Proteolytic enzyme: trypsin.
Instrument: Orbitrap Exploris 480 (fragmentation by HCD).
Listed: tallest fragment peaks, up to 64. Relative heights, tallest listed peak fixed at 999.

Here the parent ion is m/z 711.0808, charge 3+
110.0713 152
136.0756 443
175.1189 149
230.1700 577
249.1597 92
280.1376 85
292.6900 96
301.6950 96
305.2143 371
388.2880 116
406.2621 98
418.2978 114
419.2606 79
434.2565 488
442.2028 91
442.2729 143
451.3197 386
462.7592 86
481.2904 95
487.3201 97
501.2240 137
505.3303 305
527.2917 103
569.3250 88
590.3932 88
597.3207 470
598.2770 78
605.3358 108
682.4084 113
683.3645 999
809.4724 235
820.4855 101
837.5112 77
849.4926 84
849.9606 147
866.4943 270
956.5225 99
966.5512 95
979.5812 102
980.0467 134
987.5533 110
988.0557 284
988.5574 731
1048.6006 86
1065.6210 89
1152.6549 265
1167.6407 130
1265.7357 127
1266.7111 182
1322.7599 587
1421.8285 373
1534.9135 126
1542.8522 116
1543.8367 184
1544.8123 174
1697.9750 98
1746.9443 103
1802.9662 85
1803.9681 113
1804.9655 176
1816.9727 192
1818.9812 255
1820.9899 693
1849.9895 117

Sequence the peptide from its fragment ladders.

The neutral mass is 2130.221 Da for the 3+ precursor at m/z 711.0808.

y series, read from the C-terminus, beginning at water plus a proton (19.018):
y1 451.3197: +432.3019 = K(+304.21)
y? 837.5112: +386.1915 = an unread stretch
y? 966.5512: +129.0400 = E
y? 1065.6210: +99.0698 = V
y? 1152.6549: +87.0339 = S
y? 1265.7357: +113.0808 = L/I
y? 1322.7599: +57.0242 = G
y? 1421.8285: +99.0686 = V
y? 1534.9135: +113.0850 = L/I
y? 1697.9750: +163.0615 = Y
Last y ion to whole peptide (MH+): 433.25 = E with the terminal +304.21

b ladder, read from the N-terminal end, beginning with a proton (1.007):
b1 434.2565: +433.2492 = E with the terminal +304.21
b2 597.3207: +163.0642 = Y
b4 809.4724: +212.1517 = possibly L/I + V (order not shown)
b5 866.4943: +57.0219 = G
b6 979.5812: +113.0869 = L/I

Putting the steps together: (tmtpro)-EYLVGLSVE{386.1915}K(tmtpro). This is not a full sequence. Each L may be isoleucine.

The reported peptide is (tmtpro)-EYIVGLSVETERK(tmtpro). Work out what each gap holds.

- TER: calculated 386.191, observed 386.1915
Total: 2130.218 Da calculated, 2130.221 Da from the precursor.

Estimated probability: 99%
Peak labels:
ion	m/z
imm(Y)	136.08
intact tag	305.21
a1	406.26
y4(2+)	419.26
b1	434.26
y1	451.32
a2	569.33
y2-NH3	590.39
b2	597.32
a3	682.41
b4	809.47
y4-NH3	820.49
y4	837.51
y12(2+)	849.49
b5	866.49
y5	966.55
b6	979.58
b7-H2O	1048.60
y6	1065.62
y7	1152.65
y8	1265.74
y9	1322.76
y10	1421.83
y11	1534.91
y12	1697.98